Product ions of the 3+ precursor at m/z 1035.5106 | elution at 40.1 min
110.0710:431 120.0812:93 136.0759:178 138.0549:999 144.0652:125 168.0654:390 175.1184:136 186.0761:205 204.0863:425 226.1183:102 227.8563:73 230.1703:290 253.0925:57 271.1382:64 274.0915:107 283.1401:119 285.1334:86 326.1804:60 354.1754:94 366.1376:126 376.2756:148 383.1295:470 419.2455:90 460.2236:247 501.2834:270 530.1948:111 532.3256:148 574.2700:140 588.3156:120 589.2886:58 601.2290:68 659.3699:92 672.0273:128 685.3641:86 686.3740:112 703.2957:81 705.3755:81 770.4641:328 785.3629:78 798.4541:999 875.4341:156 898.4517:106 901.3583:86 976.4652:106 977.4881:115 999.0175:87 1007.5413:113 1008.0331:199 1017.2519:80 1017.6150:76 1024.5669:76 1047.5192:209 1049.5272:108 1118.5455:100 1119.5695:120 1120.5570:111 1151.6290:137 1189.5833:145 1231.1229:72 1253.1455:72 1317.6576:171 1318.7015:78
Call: [TMT6plex]-VGDSPIPGAGAYADDTAGAAAATGNGDILMR
Conf.: 90%
Other candidates: none in contention
Modified residues: a TMT 6/10/11-plex tag on the N-terminus | Elemental formula: C128[13C]4H211N36[15N]O47S | Cleavages seen: 14 of 30 | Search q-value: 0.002 | From protein: N(4)-(beta-N-acetylglucosaminyl)-L-asparaginase (AGA, P20933) | Residues: 235-265 | Protein's organism: Homo sapiens
Annotated peaks: [(136.08, "Imm-Y"), (175.12, "y1"), (226.12, "internal PGA"), (230.17, "whole tag"), (271.14, "internal AGAA"), (283.14, "internal PGAG"), (354.18, "internal PGAGA"), (419.25, "y3"), (501.28, "b3"), (532.33, "y4"), (588.32, "b4"), (685.36, "b5"), (686.37, "y6-H2O"), (798.45, "b6"), (875.43, "y8"), (976.47, "y9"), (1047.52, "y10"), (1118.55, "y11"), (1151.63, "b11"), (1189.58, "y12"), (1317.66, "y14")]

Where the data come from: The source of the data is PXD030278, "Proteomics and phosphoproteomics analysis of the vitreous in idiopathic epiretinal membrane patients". The sample was taken from Homo sapiens. Experimental condition: material: vitreous humor. Enzyme used for proteolysis: trypsin. Measured on Orbitrap Exploris 480 (HCD).